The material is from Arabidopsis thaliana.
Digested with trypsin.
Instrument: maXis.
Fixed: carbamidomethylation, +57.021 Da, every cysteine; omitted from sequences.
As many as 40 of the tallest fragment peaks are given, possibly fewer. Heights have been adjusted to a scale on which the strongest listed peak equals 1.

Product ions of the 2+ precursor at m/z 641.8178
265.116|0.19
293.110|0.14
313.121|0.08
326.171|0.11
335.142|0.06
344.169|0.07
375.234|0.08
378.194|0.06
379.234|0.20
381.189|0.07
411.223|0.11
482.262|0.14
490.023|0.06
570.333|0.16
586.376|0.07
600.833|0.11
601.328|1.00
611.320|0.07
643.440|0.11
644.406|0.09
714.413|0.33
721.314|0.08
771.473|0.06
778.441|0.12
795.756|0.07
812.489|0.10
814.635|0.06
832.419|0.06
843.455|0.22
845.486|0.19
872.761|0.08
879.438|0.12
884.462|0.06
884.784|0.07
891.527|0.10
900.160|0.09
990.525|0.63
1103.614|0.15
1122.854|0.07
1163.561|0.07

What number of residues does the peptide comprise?
Number of residues: 10.

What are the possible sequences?
1) YEFELPELSR - 99%

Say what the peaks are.
| m/z | ion |
|---|---|
| 601.33 | y_5 |
| 990.53 | y_8 |
| 714.41 | y_6 |
| 843.46 | y_7 |
| 265.12 | a_2 |
| 293.11 | b_2 |
| 375.23 | y_3 |

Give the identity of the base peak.
What appears at m/z 601.328 is y_5, namely the last 5 residues (PELSR), charge 1+.